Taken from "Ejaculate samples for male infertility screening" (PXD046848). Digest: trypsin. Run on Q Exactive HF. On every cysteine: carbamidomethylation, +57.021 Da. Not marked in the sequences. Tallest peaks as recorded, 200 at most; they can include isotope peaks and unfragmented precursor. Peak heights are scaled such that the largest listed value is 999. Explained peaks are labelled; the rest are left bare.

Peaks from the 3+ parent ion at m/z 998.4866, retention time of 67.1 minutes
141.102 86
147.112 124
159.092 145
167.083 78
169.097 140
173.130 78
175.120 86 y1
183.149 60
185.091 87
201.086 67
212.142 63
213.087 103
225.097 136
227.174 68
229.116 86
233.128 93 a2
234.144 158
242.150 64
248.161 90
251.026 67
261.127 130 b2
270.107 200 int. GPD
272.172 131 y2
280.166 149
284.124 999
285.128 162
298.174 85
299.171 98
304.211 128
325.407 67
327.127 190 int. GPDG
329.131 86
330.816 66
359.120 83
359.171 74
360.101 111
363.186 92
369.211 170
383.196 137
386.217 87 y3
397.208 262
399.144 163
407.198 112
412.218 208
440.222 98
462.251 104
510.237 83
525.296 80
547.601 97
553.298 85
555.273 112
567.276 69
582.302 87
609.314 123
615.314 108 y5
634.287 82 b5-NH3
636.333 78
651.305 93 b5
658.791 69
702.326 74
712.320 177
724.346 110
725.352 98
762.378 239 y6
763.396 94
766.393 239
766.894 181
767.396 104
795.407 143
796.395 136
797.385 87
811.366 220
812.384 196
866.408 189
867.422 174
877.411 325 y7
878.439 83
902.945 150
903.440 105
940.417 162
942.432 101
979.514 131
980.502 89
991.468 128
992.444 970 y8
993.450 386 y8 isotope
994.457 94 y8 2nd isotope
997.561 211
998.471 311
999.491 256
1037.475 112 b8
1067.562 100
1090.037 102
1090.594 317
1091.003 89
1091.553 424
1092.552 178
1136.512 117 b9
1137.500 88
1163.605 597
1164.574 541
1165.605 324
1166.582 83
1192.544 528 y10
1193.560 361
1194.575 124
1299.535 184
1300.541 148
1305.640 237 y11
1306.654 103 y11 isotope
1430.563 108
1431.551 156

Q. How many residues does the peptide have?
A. The peptide is 26 residues long.

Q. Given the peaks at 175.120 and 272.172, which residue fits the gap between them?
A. The difference is 97.052, which corresponds to proline (P), residue mass 97.053.

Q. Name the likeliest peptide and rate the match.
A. M[+15.9949]LNYIEQEVIGPDGLITVN[+0.9840]DFTQNPR
Chance of being right: 98%

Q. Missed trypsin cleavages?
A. None present.

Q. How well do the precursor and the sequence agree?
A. Calculated m/z 998.4902 implies an error of -3.6 ppm.

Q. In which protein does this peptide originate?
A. Ropporin-1B (ROPN1B, Q9BZX4), residues 183 to 208.